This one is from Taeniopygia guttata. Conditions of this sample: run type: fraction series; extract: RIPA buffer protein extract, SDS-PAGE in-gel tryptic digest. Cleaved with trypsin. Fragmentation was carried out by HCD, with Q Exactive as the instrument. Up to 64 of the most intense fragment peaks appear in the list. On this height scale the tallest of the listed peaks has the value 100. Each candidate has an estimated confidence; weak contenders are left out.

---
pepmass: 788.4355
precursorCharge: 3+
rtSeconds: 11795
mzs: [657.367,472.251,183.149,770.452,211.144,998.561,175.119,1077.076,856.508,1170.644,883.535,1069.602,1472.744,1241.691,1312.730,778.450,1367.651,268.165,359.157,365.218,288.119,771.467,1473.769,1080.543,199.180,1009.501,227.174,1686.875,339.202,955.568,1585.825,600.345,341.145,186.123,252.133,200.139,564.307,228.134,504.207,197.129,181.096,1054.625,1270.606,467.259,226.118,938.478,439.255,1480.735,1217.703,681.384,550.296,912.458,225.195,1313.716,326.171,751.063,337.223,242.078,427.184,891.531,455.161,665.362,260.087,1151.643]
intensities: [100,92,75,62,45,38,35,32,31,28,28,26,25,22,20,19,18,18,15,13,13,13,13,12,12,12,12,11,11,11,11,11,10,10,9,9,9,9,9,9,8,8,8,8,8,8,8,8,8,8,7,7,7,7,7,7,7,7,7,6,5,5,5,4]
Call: LPPGLAQTLC(cam)AATADILGKPAER (fairly confident, 90%)
Mods: carbamidomethylation on C10
Formula: C103H175N29O32S
Calculated mass: 2362.2679 Da
Stretches of unproven order: L1-P2, P3-G4, L5-Q7, P20-E22
Assignments:
m/z 175.119: y1
m/z 472.251: y4
m/z 600.345: y5
m/z 657.367: y6
m/z 770.452: y7
m/z 883.535: y8
m/z 998.561: y9
m/z 1069.602: y10
m/z 1170.644: y11
m/z 1241.691: y12
m/z 1312.730: y13
m/z 1472.744: y14
m/z 1585.825: y15
m/z 1686.875: y16
m/z 1077.076: y21^2
m/z 211.144: b2
m/z 365.218: b4
m/z 778.450: b8
m/z 891.531: b9
m/z 1480.735: b15
m/z 183.149: a2
m/z 337.223: a4
m/z 186.123: internal GK
m/z 199.180: internal IL-CO
m/z 227.174: internal IL
m/z 252.133: internal PPG
m/z 268.165: internal PGL
m/z 288.119: internal TAD
m/z 339.202: internal PGLA
m/z 359.157: internal ATAD
m/z 467.259: internal PGLAQ